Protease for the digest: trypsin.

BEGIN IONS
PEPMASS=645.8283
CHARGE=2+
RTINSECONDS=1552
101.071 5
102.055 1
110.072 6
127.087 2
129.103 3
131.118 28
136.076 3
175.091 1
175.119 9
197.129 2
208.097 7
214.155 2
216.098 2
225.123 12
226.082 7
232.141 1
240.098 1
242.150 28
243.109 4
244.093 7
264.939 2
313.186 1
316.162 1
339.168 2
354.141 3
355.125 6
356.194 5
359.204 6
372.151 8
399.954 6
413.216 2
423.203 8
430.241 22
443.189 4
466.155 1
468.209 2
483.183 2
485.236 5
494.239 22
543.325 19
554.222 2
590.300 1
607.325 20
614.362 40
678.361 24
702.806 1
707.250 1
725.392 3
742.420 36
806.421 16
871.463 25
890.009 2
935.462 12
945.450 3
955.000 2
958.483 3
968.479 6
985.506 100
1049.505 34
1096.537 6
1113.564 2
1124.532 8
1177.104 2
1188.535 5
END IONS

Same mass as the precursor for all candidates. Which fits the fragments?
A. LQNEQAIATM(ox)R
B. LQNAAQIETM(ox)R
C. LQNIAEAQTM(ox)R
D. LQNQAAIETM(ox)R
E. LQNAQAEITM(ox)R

Which one? A, LQNEQAIATM(ox)R. The matched b and y ions number 11 for A, 6 for B, 6 for C, 6 for D and 6 for E.

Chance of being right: 0.99
Interpreted peaks: y1 = 175.119 | y3 = 423.203 | y4 = 494.239 | y5 = 607.325 | y6 = 678.361 | y7 = 806.421 | y8 = 935.462 | y9 = 1049.505 | b2 = 242.150 | b3 = 356.194 | b4 = 485.236 | y3-CH4SO = 359.204 | y4-CH4SO = 430.241 | y5-CH4SO = 543.325 | y5-NH3 = 590.300 | y6-CH4SO = 614.362 | y7-CH4SO = 742.420 | y8-CH4SO = 871.463 | y9-CH4SO = 985.506 | y10-CH4SO = 1113.564 | b2-NH3 = 225.123 | b3-NH3 = 339.168 | b4-NH3 = 468.209 | a2 = 214.155 | QAI internal = 313.186 | QNE-H2O internal = 354.141 | QNE internal = 372.151 | NEQA internal = 443.189 | imm. Q = 101.071 | imm. E = 102.055